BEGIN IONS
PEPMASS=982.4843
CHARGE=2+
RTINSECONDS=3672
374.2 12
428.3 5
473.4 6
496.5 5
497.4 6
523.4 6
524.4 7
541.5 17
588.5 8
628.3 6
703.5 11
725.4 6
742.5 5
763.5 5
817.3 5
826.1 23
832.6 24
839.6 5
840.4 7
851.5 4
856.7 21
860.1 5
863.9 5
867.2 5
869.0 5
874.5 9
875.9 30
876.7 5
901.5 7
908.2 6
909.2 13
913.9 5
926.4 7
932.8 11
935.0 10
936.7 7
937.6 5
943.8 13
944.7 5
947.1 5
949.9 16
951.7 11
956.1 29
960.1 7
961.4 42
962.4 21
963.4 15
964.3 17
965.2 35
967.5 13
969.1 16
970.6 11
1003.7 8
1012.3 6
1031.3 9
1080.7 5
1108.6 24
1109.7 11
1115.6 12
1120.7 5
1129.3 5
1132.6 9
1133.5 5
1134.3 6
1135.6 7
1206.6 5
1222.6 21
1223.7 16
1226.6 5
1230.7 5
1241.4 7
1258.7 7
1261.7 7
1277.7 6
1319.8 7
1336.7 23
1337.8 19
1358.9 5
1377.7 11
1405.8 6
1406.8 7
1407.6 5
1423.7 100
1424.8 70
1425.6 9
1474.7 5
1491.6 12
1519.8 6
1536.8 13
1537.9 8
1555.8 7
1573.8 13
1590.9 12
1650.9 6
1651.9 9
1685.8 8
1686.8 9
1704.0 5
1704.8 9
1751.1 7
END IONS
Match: LTVNISNNFEEDDVINK
P(correct): 99%
PTMs: none
Theoretical neutral mass: 1962.9535 Da
Precursor mass error: +0.3 ppm
Matched intensity: 59%
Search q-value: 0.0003
Neutral mass: 1962.954 Da
Order not shown by the fragments: L1-T2, N16-K17
Peak annotations: y3 374.2, b4 428.3, y4 473.4, b5-H2O 523.4, b5-NH3 524.4, b5 541.5, y5 588.5, b6 628.3, y6 703.5, b7-NH3 725.4, b7 742.5, y14 2+ 826.1, y7 832.6, b8-NH3 839.6, b8 856.7, y15 2+ 875.9, y8 961.4, y8 isotope 962.4, b9 1003.7, y9 1108.6, y9 isotope 1109.7, b10-NH3 1115.6, b10 1132.6, b10 isotope 1133.5, y10 1222.6, y10 isotope 1223.7, b11 1261.7, y11 1336.7, y11 isotope 1337.8, y12-H2O 1405.8, y12 1423.7, y12 isotope 1424.8, b13-NH3 1474.7, b13 1491.6, y13-NH3 1519.8, y13 1536.8, y13 isotope 1537.9, b14-NH3 1573.8, b14 1590.9, y14 1650.9, b15-H2O 1685.8, b15-NH3 1686.8, b15 1704.0

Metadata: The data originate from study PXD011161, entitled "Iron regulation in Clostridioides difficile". Sample species: Clostridioides difficile 050-P50-2011. Conditions of this sample: material: cells (cytoplasmic proteome); genotype: wild type; treatment: low iron; dose: 0.2 µM iron; time: exponential growth phase; medium: Clostridium difficile minimal medium (CDMM). Proteins were digested with trypsin. The peptide ions were fragmented by CID; the mass spectrometer was LTQ Orbitrap Elite. Fragments were measured at unit resolution, so match them within 0.5 m/z.